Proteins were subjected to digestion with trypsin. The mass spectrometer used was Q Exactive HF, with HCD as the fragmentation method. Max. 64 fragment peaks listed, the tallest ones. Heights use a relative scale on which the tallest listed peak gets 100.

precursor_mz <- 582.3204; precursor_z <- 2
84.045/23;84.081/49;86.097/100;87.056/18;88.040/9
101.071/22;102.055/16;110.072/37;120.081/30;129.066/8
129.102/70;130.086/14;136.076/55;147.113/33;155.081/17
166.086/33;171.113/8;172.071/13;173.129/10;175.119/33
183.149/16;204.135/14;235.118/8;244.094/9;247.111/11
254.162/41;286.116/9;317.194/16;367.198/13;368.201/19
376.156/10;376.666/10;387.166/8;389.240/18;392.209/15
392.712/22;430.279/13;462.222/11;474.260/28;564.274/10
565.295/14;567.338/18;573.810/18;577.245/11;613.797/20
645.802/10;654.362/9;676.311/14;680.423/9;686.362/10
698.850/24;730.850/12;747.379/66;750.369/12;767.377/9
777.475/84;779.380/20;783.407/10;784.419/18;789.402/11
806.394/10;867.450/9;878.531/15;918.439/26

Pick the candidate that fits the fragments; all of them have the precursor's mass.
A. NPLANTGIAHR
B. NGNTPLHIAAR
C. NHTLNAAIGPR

B

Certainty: 99%
Marked peaks: 86.097 [imm(L/I)], 87.056 [a1], 110.072 [imm(H)], 172.071 [b2], 175.119 [y1], 286.116 [b3], 317.194 [y3], 387.166 [b4], 389.240 [y7^2], 430.279 [y4], 567.338 [y5], 573.810 [parent-NH3^2], 680.423 [y6], 777.475 [y7], 878.531 [y8]